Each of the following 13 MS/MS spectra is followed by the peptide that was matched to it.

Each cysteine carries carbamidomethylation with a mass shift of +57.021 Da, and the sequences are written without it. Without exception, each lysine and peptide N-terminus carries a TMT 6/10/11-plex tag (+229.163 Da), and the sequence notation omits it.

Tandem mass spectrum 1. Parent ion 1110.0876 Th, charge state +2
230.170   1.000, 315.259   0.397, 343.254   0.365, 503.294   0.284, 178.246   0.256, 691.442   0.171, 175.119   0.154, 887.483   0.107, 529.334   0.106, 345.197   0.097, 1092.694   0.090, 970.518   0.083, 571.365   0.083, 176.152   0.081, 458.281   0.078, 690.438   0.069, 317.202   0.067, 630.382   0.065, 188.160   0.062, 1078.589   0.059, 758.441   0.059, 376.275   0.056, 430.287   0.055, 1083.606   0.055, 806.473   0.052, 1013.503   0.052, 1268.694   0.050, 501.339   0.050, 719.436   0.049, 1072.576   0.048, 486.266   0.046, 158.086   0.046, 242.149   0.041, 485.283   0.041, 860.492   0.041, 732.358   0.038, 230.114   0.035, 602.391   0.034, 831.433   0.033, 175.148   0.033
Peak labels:
230.170: intact tag
315.259: a1+
343.254: b1+
503.294: y4+
175.119: y1+
887.483: b5+
529.334: b2+
970.518: b6-CH4SO+
630.382: b3+
758.441: b4+
1083.606: b7-CH4SO+
1268.694: y11-CH4SO+
501.339: a2+
1072.576: y9+
486.266: y4-NH3+
485.283: y4-H2O+
732.358: y6+
602.391: a3+
831.433: y7+
Best candidate: IWTQEM[Oxidation]LLQVNDQSLR, firm
Cleavages seen: 10 of 15

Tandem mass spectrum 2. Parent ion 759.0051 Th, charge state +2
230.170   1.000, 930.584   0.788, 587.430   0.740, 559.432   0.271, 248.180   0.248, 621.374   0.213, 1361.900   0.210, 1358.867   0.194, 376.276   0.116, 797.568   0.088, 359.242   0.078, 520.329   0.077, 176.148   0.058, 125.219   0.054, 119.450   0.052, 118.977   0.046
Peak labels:
230.170: intact tag
930.584: y7+
587.430: b1+
559.432: a1+
621.374: y4+
376.276: y1+
797.568: b3+
520.329: y3+
Best candidate: KPLVTGSK, firm
Cleavages seen: 5 of 7

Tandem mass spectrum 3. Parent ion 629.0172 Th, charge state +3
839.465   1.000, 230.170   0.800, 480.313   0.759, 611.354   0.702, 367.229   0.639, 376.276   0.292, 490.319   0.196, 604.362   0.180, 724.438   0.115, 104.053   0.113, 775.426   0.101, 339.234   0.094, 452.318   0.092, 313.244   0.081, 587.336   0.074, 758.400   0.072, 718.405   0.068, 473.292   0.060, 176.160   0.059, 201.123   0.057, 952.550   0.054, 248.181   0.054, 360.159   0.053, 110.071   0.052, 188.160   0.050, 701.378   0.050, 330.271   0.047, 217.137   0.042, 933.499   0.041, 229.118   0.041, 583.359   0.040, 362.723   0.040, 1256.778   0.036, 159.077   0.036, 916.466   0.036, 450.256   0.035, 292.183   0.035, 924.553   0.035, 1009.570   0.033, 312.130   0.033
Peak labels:
839.465: b5+
230.170: intact tag
480.313: b2+
611.354: b3+
367.229: b1+
376.276: y1+
490.319: y2+
604.362: y3+
724.438: b4+
104.053: M immonium
775.426: y5+
339.234: a1+
452.318: a2+
587.336: y3-NH3+
758.400: y5-NH3+
718.405: y4+
473.292: y2-NH3+
201.123: internal-ID-CO
952.550: b6+
360.159: internal-MID
110.071: H immonium
701.378: y4-NH3+
933.499: y7+
229.118: internal-ID
583.359: a3+
362.723: b4++
159.077: internal-GT
916.466: y7-NH3+
924.553: a6+
1009.570: b7+
Best candidate: HIMIDLGTGNNNK, firm
Cleavages seen: 12 of 12

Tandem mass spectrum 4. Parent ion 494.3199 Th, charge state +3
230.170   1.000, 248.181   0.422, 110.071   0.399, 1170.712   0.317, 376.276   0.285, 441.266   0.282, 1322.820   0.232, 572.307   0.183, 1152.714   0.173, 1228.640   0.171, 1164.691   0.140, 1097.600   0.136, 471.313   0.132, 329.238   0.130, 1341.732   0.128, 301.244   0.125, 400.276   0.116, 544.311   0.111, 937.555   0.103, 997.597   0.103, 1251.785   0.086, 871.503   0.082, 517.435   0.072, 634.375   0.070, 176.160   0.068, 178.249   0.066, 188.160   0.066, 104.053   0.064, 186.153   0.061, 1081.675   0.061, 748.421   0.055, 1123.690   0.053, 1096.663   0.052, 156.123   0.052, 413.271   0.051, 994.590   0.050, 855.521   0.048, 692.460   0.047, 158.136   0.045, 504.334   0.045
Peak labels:
230.170: intact tag
376.276: y1+
1152.714: y6+
471.313: b3+
329.238: b1+
301.244: a1+
400.276: b2+
634.375: b4+
1081.675: y5+
748.421: b5+
Best candidate: VAAYNKK, firm
Cleavages seen: 6 of 6

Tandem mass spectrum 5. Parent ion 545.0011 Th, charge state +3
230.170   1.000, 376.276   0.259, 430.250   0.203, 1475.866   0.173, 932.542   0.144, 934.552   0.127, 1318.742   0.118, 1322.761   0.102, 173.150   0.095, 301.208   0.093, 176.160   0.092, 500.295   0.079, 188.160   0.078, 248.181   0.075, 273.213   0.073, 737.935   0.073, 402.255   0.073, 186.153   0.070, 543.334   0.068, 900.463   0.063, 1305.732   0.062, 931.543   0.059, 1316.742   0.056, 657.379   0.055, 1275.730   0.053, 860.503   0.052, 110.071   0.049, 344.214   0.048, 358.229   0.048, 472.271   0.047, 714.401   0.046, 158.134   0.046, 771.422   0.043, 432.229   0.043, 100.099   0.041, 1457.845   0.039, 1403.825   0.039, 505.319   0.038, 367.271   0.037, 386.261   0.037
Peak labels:
230.170: intact tag
376.276: y1+
430.250: b2+
301.208: b1+
273.213: a1+
402.255: a2+
543.334: b3+
900.463: b6+
657.379: b4+
771.422: b5+
367.271: y2++
Best candidate: AELNNEKK, firm
Cleavages seen: 7 of 7

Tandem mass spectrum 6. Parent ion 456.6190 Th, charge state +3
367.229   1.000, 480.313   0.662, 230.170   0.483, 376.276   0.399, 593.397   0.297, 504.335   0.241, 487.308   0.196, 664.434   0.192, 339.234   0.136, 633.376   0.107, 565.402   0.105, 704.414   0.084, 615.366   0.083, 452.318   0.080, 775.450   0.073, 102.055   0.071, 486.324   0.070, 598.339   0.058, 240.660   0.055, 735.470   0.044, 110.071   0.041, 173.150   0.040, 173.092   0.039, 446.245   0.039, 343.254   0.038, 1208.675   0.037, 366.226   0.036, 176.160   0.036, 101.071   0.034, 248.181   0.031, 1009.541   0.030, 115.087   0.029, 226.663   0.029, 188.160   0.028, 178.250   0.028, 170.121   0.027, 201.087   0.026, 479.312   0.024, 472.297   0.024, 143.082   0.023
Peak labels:
367.229: b1+
480.313: b2+
230.170: intact tag
376.276: y1+
593.397: b3+
504.335: y2+
487.308: y2-NH3+
664.434: b4+
339.234: a1+
633.376: y3+
565.402: a3+
704.414: y4+
615.366: y3-H2O+
452.318: a2+
775.450: y5+
102.055: E immonium
486.324: y2-H2O+
240.660: b2++
735.470: b5+
110.071: H immonium
173.092: internal-AE-CO
101.071: Q immonium
115.087: internal-AA-CO
201.087: internal-AE
143.082: internal-AA
Best candidate: HILAAEQK, firm
Cleavages seen: 7 of 7

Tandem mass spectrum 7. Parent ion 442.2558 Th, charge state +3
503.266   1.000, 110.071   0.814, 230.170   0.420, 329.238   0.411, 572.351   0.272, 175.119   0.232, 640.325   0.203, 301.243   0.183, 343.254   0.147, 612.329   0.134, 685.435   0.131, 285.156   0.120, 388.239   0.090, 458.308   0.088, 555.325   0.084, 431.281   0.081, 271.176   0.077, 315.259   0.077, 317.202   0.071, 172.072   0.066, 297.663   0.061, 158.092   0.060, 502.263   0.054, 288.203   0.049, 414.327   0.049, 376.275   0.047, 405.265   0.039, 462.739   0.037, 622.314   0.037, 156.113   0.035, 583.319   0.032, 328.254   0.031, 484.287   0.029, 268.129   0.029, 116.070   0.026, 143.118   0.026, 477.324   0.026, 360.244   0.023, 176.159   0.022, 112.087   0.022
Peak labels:
503.266: b3+
110.071: H immonium
230.170: intact tag
572.351: y5+
175.119: y1+
640.325: b4+
612.329: a4+
685.435: y6+
285.156: internal-LNG
388.239: b2+
458.308: y4+
555.325: y5-NH3+
271.176: y2-NH3+
317.202: b1+
172.072: internal-NG
158.092: y1-NH3+
288.203: y2+
462.739: b7++
622.314: b4-H2O+
360.244: a2+
112.087: R-NH3 immonium
Best candidate: SADHLNGLLR, firm
Cleavages seen: 9 of 9

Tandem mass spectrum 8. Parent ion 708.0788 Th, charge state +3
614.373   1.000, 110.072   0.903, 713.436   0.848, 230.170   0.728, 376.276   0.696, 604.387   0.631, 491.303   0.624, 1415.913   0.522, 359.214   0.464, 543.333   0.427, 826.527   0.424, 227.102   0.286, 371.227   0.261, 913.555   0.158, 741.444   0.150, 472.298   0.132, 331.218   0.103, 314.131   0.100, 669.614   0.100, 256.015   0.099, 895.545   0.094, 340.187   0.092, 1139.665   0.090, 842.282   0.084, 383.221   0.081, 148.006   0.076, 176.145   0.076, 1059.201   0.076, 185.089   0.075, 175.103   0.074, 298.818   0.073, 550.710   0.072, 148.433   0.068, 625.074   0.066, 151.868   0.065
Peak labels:
614.373: b4+
110.072: H immonium
713.436: b5+
230.170: intact tag
376.276: y1+
604.387: y3+
491.303: y2+
359.214: b1+
543.333: b3+
826.527: b6+
227.102: internal-PE
371.227: y4++
913.555: b7+
741.444: y4+
472.298: b2+
331.218: a1+
895.545: b7-H2O+
340.187: internal-PEL
Best candidate: EIAAVISPELEHLDK, firm
Cleavages seen: 11 of 14

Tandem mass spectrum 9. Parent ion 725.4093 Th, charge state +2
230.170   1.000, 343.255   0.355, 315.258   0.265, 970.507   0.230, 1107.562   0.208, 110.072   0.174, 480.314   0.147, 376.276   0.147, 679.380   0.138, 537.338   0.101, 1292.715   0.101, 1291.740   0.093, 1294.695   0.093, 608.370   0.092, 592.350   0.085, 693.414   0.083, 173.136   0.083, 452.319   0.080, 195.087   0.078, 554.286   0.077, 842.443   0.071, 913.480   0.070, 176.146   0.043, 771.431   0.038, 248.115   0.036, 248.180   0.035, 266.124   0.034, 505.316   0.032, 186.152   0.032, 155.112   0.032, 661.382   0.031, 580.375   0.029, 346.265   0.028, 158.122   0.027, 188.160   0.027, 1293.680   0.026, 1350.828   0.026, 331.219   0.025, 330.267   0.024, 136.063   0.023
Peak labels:
230.170: intact tag
343.255: b1+
315.258: a1+
970.507: y7+
1107.562: y8+
110.072: H immonium
480.314: b2+
376.276: y1+
679.380: y4+
537.338: b3+
608.370: b4+
592.350: y3+
452.319: a2+
195.087: internal-HG
554.286: y8++
842.443: y5+
913.480: y6+
771.431: b5+
266.124: internal-HGA
505.316: y2+
580.375: a4+
Best candidate: IHGAYSSEK, firm
Cleavages seen: 8 of 8

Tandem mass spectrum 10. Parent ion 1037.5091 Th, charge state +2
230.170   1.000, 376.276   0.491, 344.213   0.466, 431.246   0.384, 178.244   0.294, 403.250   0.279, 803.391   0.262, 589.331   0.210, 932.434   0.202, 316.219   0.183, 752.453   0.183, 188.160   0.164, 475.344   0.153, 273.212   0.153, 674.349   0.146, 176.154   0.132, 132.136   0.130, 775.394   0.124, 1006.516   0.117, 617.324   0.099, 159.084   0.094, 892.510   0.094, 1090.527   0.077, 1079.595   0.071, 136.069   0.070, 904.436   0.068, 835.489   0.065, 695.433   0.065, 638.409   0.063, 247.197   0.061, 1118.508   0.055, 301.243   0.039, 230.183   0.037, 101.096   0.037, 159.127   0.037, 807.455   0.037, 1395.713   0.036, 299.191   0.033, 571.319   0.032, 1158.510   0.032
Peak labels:
230.170: intact tag
376.276: y1+
344.213: b1+
431.246: b2+
403.250: a2+
803.391: b5+
589.331: a3+
932.434: b6+
316.219: a1+
752.453: y5+
475.344: y2+
674.349: b4+
775.394: a5+
617.324: b3+
892.510: y7-CH4SO+
904.436: a6+
835.489: y6-CH4SO+
695.433: y4+
638.409: y3+
1118.508: b7+
1158.510: b8-NH3+
Best candidate: NSWGEEWGM[Oxidation]GGYVK, firm
Cleavages seen: 12 of 13

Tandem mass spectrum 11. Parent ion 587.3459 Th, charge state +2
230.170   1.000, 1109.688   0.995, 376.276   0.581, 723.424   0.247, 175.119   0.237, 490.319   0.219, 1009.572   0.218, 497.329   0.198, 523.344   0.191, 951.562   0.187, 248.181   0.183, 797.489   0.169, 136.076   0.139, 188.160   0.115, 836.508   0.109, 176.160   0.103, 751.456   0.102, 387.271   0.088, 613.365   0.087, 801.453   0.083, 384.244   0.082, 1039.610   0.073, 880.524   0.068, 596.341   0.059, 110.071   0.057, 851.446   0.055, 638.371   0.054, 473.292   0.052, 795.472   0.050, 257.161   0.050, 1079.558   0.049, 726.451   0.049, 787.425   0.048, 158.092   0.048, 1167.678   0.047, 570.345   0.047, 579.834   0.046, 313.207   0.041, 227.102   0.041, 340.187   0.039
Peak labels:
230.170: intact tag
723.424: b5-CH4SO+
175.119: y1+
497.329: b3-CH4SO+
797.489: y7+
836.508: b6-CH4SO+
387.271: y3+
613.365: y5+
384.244: b2-CH4SO+
596.341: y5-NH3+
257.161: y2-NH3+
726.451: y6+
787.425: b5+
158.092: y1-NH3+
Best candidate: M[Oxidation]ALPELVR, good
Cleavages seen: 5 of 7

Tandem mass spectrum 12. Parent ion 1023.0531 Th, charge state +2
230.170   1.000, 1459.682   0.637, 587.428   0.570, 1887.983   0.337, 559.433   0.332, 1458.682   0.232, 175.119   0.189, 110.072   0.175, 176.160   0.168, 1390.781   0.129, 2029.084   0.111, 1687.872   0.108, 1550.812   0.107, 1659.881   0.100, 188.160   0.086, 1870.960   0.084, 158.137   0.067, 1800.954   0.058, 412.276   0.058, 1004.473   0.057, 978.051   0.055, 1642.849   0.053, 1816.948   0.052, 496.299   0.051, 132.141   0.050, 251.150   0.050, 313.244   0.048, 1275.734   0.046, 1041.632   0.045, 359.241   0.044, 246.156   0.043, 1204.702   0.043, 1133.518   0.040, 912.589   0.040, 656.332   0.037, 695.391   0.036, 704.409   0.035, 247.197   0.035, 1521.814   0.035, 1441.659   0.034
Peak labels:
230.170: intact tag
587.428: b1+
559.433: a1+
1458.682: y12+
175.119: y1+
110.072: H immonium
1004.473: y8+
496.299: y4+
1275.734: b7+
1041.632: b5+
359.241: y3+
246.156: y2+
1204.702: b6+
1133.518: y9+
912.589: b4+
656.332: y5+
695.391: b8++
1441.659: y12-NH3+
Best candidate: KPVEEYANCHLAR, firm
Cleavages seen: 10 of 12

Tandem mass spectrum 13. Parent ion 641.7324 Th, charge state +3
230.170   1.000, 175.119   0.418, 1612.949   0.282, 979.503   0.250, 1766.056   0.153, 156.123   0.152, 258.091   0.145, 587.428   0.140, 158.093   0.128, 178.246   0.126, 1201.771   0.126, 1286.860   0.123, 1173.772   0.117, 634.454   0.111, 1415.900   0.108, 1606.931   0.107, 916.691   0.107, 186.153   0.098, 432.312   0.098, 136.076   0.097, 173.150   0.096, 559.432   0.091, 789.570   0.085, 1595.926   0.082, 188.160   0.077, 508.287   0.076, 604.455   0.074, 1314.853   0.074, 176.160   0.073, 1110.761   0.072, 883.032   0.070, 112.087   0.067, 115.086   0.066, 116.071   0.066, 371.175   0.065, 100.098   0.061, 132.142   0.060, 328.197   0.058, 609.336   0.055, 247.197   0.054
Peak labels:
230.170: intact tag
175.119: y1+
979.503: y8+
587.428: b1+
158.093: y1-NH3+
1201.771: b4+
1286.860: a5+
1173.772: a4+
1415.900: b6+
916.691: a2+
136.076: Y immonium
559.432: a1+
508.287: y4+
1314.853: b5+
112.087: R-NH3 immonium
371.175: internal-PCI
328.197: y3-NH3+
609.336: y5+
Best candidate: KKPCITYGLR, firm
Cleavages seen: 6 of 9

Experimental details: The biological material was derived from Homo sapiens. Peptides were produced with trypsin as the protease. Mass spectrometer used: Q Exactive.